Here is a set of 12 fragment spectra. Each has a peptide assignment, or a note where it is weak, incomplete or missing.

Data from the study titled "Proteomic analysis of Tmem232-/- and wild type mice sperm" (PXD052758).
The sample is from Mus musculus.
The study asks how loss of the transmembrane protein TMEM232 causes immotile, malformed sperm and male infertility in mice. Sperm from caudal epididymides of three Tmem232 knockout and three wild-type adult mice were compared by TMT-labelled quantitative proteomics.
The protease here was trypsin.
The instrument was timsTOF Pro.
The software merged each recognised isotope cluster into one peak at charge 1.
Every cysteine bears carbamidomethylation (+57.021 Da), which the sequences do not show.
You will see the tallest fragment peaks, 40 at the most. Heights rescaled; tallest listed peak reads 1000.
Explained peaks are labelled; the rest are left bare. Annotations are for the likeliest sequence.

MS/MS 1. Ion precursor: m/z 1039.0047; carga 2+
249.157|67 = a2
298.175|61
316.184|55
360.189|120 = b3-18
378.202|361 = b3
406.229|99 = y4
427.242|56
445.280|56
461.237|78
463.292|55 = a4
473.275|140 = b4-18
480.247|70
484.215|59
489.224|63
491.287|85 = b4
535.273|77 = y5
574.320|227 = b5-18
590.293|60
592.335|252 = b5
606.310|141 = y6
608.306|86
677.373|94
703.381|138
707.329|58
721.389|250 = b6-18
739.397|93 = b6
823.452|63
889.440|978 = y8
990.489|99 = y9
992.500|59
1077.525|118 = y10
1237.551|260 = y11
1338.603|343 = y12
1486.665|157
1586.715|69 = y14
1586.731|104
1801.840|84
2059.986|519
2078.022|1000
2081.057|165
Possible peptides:
1. YLTLTFTCSTPWAESATK (secure)

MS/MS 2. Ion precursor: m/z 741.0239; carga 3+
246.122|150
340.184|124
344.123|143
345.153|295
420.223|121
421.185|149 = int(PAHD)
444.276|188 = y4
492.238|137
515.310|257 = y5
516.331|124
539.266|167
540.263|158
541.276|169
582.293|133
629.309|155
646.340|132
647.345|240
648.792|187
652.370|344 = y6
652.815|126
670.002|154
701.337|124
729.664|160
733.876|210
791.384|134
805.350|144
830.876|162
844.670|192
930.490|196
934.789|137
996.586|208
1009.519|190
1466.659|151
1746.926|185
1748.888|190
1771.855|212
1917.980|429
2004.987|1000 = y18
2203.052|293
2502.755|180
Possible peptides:
1. ESPAHDMEPFSIDLHAPLSK (uncertain)

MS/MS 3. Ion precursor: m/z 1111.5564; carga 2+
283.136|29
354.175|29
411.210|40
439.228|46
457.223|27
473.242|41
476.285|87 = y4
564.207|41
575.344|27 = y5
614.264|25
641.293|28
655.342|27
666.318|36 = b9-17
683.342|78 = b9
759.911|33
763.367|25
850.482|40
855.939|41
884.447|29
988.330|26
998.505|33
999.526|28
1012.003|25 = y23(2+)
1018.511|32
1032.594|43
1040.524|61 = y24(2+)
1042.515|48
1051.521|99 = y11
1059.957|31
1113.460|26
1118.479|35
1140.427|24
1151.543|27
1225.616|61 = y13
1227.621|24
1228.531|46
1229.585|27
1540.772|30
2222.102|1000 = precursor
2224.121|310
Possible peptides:
1. AAGGAGAQVGGSISSGSSASSVTVTR (probable)

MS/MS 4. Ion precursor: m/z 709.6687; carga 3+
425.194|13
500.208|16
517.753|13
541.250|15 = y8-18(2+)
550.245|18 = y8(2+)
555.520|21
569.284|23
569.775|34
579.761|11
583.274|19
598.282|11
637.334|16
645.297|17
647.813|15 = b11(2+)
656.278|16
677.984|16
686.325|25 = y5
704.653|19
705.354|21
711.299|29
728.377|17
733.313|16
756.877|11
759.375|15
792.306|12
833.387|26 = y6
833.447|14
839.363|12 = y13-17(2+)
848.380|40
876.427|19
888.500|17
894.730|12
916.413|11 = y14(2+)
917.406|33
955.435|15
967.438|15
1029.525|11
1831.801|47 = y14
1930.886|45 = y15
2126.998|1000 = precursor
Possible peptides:
1. VPVHHTWGNHEFYNFSR (probable)

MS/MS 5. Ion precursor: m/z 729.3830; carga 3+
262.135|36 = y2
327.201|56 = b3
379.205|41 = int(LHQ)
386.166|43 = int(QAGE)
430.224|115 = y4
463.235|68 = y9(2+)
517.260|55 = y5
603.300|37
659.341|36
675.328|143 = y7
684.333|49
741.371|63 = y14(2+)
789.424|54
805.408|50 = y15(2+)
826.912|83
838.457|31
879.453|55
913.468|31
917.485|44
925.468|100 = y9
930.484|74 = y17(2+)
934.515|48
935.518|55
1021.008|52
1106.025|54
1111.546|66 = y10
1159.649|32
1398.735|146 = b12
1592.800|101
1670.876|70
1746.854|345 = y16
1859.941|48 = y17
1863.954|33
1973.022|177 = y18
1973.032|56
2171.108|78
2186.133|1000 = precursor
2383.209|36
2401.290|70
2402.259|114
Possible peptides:
1. NVLLHQAGEIWHISASPADK (secure)

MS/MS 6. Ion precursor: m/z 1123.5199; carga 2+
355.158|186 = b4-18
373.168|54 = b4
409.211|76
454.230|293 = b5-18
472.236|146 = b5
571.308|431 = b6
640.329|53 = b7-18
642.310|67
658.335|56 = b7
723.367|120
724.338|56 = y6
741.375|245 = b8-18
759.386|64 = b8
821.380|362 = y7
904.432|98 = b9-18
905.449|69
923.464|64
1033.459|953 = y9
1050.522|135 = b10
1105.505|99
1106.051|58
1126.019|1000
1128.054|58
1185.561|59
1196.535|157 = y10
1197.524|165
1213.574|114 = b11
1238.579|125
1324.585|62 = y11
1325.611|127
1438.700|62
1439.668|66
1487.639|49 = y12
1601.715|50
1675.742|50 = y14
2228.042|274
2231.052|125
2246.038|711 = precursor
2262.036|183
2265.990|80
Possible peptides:
1. DVASVVSTYQYPDPEDAFSR (secure)

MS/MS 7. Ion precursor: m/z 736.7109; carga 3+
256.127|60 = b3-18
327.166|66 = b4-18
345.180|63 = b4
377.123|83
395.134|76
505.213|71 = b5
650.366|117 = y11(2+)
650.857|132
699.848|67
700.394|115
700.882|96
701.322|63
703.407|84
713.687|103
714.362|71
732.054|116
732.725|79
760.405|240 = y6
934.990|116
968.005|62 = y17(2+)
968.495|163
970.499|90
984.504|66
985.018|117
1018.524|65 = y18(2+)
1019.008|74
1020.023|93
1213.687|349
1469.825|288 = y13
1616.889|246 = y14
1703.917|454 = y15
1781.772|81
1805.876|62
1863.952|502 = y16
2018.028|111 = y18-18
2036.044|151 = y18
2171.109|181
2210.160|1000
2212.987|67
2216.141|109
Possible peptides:
1. ATTACSFAVSPNLKPM(+15.99)QQIK (probable)

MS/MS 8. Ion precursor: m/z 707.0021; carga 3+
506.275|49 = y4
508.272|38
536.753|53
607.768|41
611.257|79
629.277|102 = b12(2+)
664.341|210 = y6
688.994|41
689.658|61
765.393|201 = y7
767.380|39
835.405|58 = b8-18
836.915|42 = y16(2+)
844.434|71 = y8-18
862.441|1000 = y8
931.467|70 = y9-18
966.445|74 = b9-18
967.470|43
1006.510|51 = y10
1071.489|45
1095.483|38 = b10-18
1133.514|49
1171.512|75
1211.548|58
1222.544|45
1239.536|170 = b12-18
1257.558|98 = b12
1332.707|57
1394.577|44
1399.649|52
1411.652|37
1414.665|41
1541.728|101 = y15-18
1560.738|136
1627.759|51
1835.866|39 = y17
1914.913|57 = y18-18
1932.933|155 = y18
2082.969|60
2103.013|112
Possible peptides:
1. EGPYIGHVMEGSPTGTTVMR (probable)

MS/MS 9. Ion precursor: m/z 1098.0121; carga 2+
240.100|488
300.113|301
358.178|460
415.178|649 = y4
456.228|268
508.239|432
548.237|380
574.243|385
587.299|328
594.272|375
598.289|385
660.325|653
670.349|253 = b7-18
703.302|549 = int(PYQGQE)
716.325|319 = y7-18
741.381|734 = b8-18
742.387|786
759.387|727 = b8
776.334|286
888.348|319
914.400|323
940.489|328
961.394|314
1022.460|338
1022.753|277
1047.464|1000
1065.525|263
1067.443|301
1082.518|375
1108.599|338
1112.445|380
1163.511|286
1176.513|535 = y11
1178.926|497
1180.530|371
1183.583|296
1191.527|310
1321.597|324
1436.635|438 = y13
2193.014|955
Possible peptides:
1. ATVETSVAPYQGQEATFSPDP (uncertain)

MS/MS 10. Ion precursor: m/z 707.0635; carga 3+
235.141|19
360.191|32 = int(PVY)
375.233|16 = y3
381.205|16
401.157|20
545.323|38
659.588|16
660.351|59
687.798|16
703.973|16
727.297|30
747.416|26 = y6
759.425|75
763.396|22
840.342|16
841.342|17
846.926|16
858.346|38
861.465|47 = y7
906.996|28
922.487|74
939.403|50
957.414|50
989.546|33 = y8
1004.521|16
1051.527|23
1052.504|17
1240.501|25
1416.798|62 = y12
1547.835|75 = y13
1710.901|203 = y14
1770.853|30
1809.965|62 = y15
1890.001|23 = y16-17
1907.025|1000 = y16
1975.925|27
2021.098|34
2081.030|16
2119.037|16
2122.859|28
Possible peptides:
1. VLPVYMNSLLKNCVLLSR (secure)

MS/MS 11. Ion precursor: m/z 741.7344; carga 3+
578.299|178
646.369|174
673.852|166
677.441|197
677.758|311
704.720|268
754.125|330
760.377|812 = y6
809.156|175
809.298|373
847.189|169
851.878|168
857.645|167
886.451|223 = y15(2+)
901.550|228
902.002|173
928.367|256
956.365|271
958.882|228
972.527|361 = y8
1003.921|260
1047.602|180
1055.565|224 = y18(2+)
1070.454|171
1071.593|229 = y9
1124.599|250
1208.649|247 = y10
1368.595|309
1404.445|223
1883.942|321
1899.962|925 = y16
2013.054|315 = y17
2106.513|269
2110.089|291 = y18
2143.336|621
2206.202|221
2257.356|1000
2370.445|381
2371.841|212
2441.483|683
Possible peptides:
1. IPIQTDLYAHVVLFDHVSR (probable)

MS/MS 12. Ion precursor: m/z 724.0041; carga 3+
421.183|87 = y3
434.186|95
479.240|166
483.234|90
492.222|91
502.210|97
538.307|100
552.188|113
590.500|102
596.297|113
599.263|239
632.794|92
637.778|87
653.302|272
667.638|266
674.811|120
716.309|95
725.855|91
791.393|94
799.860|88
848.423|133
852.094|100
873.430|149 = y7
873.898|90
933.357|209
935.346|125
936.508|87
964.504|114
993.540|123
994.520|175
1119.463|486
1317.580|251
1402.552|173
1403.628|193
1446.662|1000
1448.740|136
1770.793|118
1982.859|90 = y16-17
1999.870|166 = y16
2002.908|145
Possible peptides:
1. AVWCAHVEGWTTLHTNCK (uncertain)